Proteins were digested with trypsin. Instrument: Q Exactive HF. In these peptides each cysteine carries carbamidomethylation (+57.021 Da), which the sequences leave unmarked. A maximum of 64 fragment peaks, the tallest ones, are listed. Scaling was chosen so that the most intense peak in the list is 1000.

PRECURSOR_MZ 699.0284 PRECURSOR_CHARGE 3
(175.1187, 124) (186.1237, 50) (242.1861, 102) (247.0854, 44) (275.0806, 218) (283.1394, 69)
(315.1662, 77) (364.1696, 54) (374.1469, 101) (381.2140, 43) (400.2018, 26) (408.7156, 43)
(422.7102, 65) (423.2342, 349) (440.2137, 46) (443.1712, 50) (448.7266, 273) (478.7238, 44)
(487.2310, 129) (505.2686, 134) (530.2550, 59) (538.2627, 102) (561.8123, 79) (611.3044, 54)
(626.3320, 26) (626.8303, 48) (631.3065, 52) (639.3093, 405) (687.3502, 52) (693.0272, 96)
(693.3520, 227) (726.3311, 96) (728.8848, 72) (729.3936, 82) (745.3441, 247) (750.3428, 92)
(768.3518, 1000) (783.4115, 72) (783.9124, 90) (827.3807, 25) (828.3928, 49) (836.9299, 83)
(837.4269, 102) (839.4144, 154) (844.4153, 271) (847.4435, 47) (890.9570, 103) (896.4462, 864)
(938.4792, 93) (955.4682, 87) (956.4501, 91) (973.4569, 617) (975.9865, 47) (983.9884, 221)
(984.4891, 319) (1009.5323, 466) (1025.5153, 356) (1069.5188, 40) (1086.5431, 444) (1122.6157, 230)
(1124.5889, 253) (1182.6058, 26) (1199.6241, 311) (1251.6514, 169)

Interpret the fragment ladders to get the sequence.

Precursor at m/z 699.0284 and 3+, hence neutral mass 2094.063 Da.

In the y series, reading runs from the C-terminus and begins at water plus a proton (19.018):
y1 175.1187: +156.1009 = R
y3 423.2342: +248.1155 = a gap that could be F + T
y4 538.2627: +115.0285 = D
y5 639.3093: +101.0466 = T
y6 768.3518: +129.0425 = E
y7 896.4462: +128.0944 = K
y8 1009.5323: +113.0861 = L/I
y9 1122.6157: +113.0834 = L/I
y10 1251.6514: +129.0357 = E
Step from the final y ion to the whole peptide (MH+): 843.42 = an open gap

b ladder as read from the N-terminus, with a proton (1.007) as the base:
b2 186.1237: +185.1164 = a gap that could be G + K
b3 315.1662: +129.0425 = E
b5 530.2550: +215.0888 = a gap that could be N + T, or Q + S
b6 631.3065: +101.0515 = T
b7 745.3441: +114.0376 = N
b8 844.4153: +99.0712 = V
b9 973.4569: +129.0416 = E
b10 1086.5431: +113.0862 = L/I
b11 1199.6241: +113.0810 = L/I

Combined: <gap 185.1164>E<gap 215.0888>TNVELLKETD<gap 248.1155>R. These steps give only the mass of each gap. Read L as L or I.

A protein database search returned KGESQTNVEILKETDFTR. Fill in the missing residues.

KG weighs 185.116, for the gap of 185.1164.
SQ weighs 215.091, for the gap of 215.0888.
FT weighs 248.116, for the gap of 248.1155.
The whole peptide comes to 2094.059 Da, against 2094.063 measured.

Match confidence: 99%
Fragment annotation: 175.1187 [y1+]; 186.1237 [b2+]; 242.1861 [LK internal]; 315.1662 [b3+]; 364.1696 [b7-H2O++]; 422.7102 [b8++]; 423.2342 [y3+]; 440.2137 [y7-NH3++]; 448.7266 [y7++]; 478.7238 [b9-NH3++]; 487.2310 [b9++]; 505.2686 [y8++]; 530.2550 [b5+]; 538.2627 [y4+]; 561.8123 [y9++]; 626.3320 [y10++]; 631.3065 [b6+]; 639.3093 [y5+]; 693.0272 [parent-H2O+++]; 693.3520 [parent-NH3+++]; 728.8848 [b13++]; 745.3441 [b7+]; 750.3428 [y6-H2O+]; 768.3518 [y6+]; 783.4115 [y13++]; 783.9124 [y13++ isotope]; 827.3807 [b8-NH3+]; 836.9299 [b15++]; 837.4269 [b15++ isotope]; 844.4153 [b8+]; 847.4435 [y14++]; 890.9570 [y15++]; 896.4462 [y7+]; 973.4569 [b9+]; 983.9884 [y17++]; 984.4891 [y17++ isotope]; 1009.5323 [y8+]; 1069.5188 [b10-NH3+]; 1086.5431 [b10+]; 1122.6157 [y9+]; 1182.6058 [b11-NH3+]; 1199.6241 [b11+]; 1251.6514 [y10+]